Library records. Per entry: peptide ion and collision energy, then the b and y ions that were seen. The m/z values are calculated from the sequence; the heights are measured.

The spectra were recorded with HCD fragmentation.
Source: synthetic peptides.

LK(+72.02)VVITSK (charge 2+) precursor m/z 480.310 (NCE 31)
<peaks>
147.113(207) [y1]
234.145(219) [y2]
314.207(567) [b2]
335.193(365) [y3]
413.276(249) [b3]
423.768(84) [y7++]
448.277(249) [y4]
512.344(82) [b4]
547.345(260) [y5]
625.428(22) [b5]
646.413(999) [y6]
726.476(6) [b6]
846.529(279) [y7]
</peaks>

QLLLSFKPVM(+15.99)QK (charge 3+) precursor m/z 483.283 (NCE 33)
<peaks>
147.113(132) [y1]
242.150(71) [b2]
275.171(52) [y2]
309.668(176) [y5++]
355.234(34) [b3]
373.715(118) [y6++]
422.207(188) [y3]
447.249(42) [y7++]
490.765(276) [y8++]
521.275(69) [y4]
547.307(201) [y9++]
603.849(67) [y10++]
618.328(999) [y5]
746.423(158) [y6]
893.491(54) [y7]
980.523(128) [y8]
1093.607(16) [y9]
</peaks>

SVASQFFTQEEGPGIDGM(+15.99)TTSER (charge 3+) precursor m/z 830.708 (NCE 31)
<peaks>
175.119(476) [y1]
187.108(573) [b2]
258.145(308) [b3]
304.162(94) [y2]
345.177(171) [b4]
370.666(23) [y6++]
391.194(196) [y3]
473.235(166) [b5]
492.241(203) [y4]
513.232(21) [y9++]
541.743(5) [y10++]
590.269(492) [y11++]
593.289(261) [y5]
618.780(189) [y12++]
620.304(128) [b6]
740.324(43) [y6]
767.372(78) [b7]
797.346(486) [y7]
862.376(34) [y16++]
912.373(999) [y8]
996.479(54) [b9]
1025.457(133) [y9]
1073.473(14) [y19++]
1082.478(194) [y10]
1125.521(4) [b10]
1179.531(181) [y11]
1236.552(243) [y12]
1254.564(39) [b11]
1311.585(64) [b12]
1365.595(41) [y13]
1494.638(6) [y14]
1622.696(9) [y15]
</peaks>

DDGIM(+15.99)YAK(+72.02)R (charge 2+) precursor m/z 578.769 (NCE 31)
<peaks>
175.119(607) [y1]
231.061(302) [b2]
288.083(590) [b3]
375.235(151) [y2]
378.689(46) [y5++]
401.167(164) [b4]
435.231(60) [y6++]
446.272(405) [y3]
463.742(52) [y7++]
548.202(20) [b5]
609.336(919) [y4]
756.371(999) [y5]
782.303(8) [b7]
869.455(38) [y6]
926.476(91) [y7]
1041.503(16) [y8]
</peaks>

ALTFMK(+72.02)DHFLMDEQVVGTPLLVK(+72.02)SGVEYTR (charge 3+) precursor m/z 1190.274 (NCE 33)
<peaks>
175.119(786) [y1]
185.128(174) [b2]
439.230(193) [y3]
811.394(298) [y7]
1011.511(415) [y8]
1110.579(357) [y9]
1223.663(262) [y10]
1276.639(211) [b10]
1433.800(999) [y12]
1591.869(284) [y14]
</peaks>

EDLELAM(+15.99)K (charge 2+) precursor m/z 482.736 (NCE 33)
<peaks>
147.113(170) [y1]
245.077(107) [b2]
294.148(215) [y2]
304.160(999) [y5++]
365.185(232) [y3]
478.269(209) [y4]
607.312(132) [y5]
720.396(50) [y6]
835.423(28) [y7]
</peaks>

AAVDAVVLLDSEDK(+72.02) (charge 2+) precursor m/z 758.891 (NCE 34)
<peaks>
143.081(270) [b2]
242.150(121) [b3]
357.177(999) [b4]
428.214(660) [b5]
527.282(82) [b6]
990.499(483) [y8]
1089.567(213) [y9]
1160.604(344) [y10]
1374.700(46) [y12]
</peaks>

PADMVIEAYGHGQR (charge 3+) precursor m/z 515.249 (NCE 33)
<peaks>
169.097(319) [b2]
175.119(387) [y1]
249.133(206) [y4++]
277.643(130) [y5++]
284.124(633) [b3]
303.178(73) [y2]
360.199(444) [y3]
394.694(158) [y7++]
415.165(306) [b4]
459.215(154) [y8++]
497.258(283) [y4]
514.233(444) [b5]
554.279(852) [y5]
565.291(80) [y10++]
627.317(148) [b6]
630.811(44) [y11++]
685.314(55) [b13++]
688.325(65) [y12++]
717.343(672) [y6]
723.843(64) [y13++]
756.360(98) [b7]
788.380(756) [y7]
917.422(999) [y8]
1030.506(704) [y9]
1129.575(107) [y10]
</peaks>